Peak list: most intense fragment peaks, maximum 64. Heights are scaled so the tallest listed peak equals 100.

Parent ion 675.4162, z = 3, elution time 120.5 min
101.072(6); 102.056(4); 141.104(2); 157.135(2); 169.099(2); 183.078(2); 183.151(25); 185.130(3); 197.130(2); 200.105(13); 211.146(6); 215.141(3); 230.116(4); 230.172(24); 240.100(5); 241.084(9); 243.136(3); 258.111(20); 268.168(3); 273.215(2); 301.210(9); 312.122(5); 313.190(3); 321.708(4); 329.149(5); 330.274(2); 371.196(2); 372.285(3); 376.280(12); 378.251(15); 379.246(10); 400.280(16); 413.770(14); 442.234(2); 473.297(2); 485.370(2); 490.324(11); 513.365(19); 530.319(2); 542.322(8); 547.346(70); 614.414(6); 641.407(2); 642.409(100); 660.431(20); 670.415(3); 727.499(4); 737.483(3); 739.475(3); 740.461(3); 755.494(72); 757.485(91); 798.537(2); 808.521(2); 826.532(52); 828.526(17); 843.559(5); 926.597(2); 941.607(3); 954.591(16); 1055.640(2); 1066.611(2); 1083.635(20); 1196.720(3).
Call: [TMT6plex]-AVLELAQELAPIGNK[TMT6plex]
Certainty: 0.99
Lower-ranked matches: n/a
Mods: a TMT 6/10/11-plex tag on the N-terminus and a TMT 6/10/11-plex tag on K15 | Chemical formula: C86[13C]8H160N20[15N]2O26 | Monoisotopic mass: 2023.2083 Da | Share of listed intensity explained: 91% | Bond coverage: 14 of 14 | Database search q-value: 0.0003 | Protein: Formiminotransferase-cyclodeaminase (Dhaf_3495, B8FQ52) | Location: 131-145 | Taxon: Desulfitobacterium hafniense | Precursor neutral mass: 2023.227 Da | Order not shown by the fragments: none
Interpreted peaks:
- y1, 376.28
- y2, 490.32
- y3, 547.35
- y4, 660.43
- y5, 757.49
- y5^2, 379.25
- y6, 828.53
- y7, 941.61
- b1, 301.21
- b2, 400.28
- b3, 513.37
- b4, 642.41
- b5, 755.49
- b6, 826.53
- b7, 954.59
- b8, 1083.64
- b9, 1196.72
- y2-17, 473.30
- y3-17, 530.32
- y5-17, 740.46
- b5-18, 737.48
- b6-18, 808.52
- b8-17, 1066.61
- a1, 273.22
- a2, 372.29
- a3, 485.37
- a4, 614.41
- a5, 727.50
- a6, 798.54
- a7, 926.60
- a8, 1055.64
- internal AP-28, 141.10
- internal LA-28, 157.14
- internal AP, 169.10
- internal PI-28, 183.15
- internal LA, 185.13
- internal AQ, 200.11
- internal PI, 211.15
- internal LE-28, 215.14
- internal QE-28, 230.12
- internal QE-18, 240.10
- internal LE, 243.14
- internal QE, 258.11
- internal PIG, 268.17
- internal LAQ, 313.19
- internal AQE, 329.15
- internal QEL, 371.20
- internal ELAQ, 442.23
- imm(Q), 101.07
- imm(E), 102.06
- tag ion, 230.17

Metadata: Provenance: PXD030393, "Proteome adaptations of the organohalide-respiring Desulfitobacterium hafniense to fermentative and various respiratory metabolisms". Species of origin: Desulfitobacterium hafniense DCB-2. Recorded for this sample: strain: DCB-2; material: cells; extract: OFF-Gel peptide fraction; fraction: 02. Proteins were proteolysed with trypsin. The instrument was Orbitrap Fusion Lumos, and the fragmentation method was HCD.